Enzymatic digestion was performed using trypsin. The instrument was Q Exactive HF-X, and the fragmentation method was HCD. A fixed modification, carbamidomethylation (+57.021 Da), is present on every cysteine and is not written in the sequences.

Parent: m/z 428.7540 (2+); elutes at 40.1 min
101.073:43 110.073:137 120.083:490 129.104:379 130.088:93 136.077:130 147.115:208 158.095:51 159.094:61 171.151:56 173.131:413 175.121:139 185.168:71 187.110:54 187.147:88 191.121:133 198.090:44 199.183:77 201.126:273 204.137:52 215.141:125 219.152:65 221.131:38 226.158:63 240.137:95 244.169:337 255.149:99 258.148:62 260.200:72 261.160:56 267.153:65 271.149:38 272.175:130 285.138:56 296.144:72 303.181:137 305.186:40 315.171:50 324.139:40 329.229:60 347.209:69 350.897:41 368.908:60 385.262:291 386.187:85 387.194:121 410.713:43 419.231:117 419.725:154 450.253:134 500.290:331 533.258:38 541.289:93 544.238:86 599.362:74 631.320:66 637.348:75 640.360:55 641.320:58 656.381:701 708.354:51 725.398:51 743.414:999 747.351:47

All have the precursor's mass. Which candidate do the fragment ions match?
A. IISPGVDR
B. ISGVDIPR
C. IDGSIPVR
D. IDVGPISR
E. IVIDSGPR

The answer is B.

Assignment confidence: 99%
Ions assigned: y1 = 175.121 | y2 = 272.175 | y3 = 385.262 | y4 = 500.290 | y5 = 599.362 | y6 = 656.381 | y7 = 743.414 | b2 = 201.126 | b3 = 258.148 | y1-NH3 = 158.095 | y2-NH3 = 255.149 | y7-H2O = 725.398 | b3-H2O = 240.137 | a2 = 173.131